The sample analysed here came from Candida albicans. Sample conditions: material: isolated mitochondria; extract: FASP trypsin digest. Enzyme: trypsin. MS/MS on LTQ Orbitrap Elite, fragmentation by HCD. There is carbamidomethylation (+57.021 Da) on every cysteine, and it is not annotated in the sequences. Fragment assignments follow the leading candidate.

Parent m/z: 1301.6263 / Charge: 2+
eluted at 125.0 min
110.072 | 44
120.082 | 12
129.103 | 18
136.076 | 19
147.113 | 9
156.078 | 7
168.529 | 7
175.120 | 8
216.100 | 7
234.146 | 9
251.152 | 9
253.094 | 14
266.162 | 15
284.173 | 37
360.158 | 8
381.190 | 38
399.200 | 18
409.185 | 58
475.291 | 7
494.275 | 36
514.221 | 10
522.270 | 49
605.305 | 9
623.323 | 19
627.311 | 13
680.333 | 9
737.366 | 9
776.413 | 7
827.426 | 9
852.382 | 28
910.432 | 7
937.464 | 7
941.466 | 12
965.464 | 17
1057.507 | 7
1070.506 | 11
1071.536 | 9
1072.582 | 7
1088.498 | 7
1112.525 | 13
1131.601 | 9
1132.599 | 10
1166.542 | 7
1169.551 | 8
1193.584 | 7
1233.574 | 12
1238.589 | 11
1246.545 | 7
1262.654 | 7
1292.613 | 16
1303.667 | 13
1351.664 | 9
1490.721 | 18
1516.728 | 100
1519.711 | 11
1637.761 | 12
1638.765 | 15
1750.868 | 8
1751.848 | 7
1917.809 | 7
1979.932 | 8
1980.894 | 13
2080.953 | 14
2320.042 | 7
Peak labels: 147.113 is y(1) +K | 284.173 is y(2) +H | 399.200 is y(3) +D | 514.221 is y(4) +D | 627.311 is y(5) +L | 827.426 is y(7) +SL | 941.466 is y(8) +N | 1070.506 is y(9) +E | 1233.574 is y(10) +Y | 1490.721 is y(13) +GSI | 1637.761 is y(14) +F | 1750.868 is y(15) +I | 1979.932 is y(18) +GGD | 2080.953 is y(19) +T | 409.185 is b(4) | 522.270 is b(5) +I | 623.323 is b(6) +T | 680.333 is b(7) +G | 737.366 is b(8) +G | 852.382 is b(9) +D | 965.464 is b(10) +I | 1112.525 is b(11) +F | 1169.551 is b(12) +G | 266.162 is y(2)-H2O | 381.190 is y(3)-H2O | 605.305 is b(6)-H2O | 1238.589 is b(13)-H2O | 1351.664 is b(14)-H2O | 129.103 is a(2) | 494.275 is a(5) | 1292.613 is parent-H2O(2+) | 216.100 is internal TGG | 251.152 is internal HI | 253.094 is internal DH | 110.072 is imm(H) | 120.082 is imm(F) | 136.076 is imm(Y) | 1638.765 is y(14)+i
Top hit: VGDHITGGDIFGSIYENSLLDDHK
Confidence: high
Elemental formula: C114H172N30O40 | Theoretical neutral mass: 2601.2347 Da | Mass error: +1.3 ppm | Share of listed intensity explained: 69% | Backbone bonds with an ion: 18 of 23 | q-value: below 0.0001 | Protein: V-type proton ATPase catalytic subunit A (TFP1, Q5AJB1) | Location: 149-172 | Taxon: Candida albicans | Order taken from the database: V1-H4, S13-I14, S18-L19